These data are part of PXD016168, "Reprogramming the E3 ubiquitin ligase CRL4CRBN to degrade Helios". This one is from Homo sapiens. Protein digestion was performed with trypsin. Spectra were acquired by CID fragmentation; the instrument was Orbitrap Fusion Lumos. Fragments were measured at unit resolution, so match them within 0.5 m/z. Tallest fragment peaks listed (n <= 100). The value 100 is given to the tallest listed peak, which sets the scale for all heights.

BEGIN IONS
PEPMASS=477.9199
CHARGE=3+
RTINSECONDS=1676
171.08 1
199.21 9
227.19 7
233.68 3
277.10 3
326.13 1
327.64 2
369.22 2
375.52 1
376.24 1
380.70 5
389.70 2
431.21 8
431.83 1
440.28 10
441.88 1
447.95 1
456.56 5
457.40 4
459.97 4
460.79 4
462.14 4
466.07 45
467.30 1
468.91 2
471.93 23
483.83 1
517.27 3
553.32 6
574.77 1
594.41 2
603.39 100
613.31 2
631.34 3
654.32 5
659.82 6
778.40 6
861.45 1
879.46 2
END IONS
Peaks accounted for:
mz,ion
466.07,y4
233.68,y4^2
553.32,y5 +S
277.10,y5^2
654.32,y6 +T
327.64,y6^2
631.34,b4
778.40,b5 +F
389.70,b5^2
879.46,b6 +T
440.28,b6^2
380.70,b5-H2O^2
431.21,b6-H2O^2
603.39,a4
471.93,prec-H2O^3
Best hit: (+229.16)-ADQSFTSPPPR
Match confidence: 99%
Formula: C60[13C]4H99N16[15N]O20
Theoretical neutral mass: 1430.7357 Da
Mass error: +1.5 ppm
Share of listed intensity explained: 77%
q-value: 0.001
Observed mass: 1430.738 Da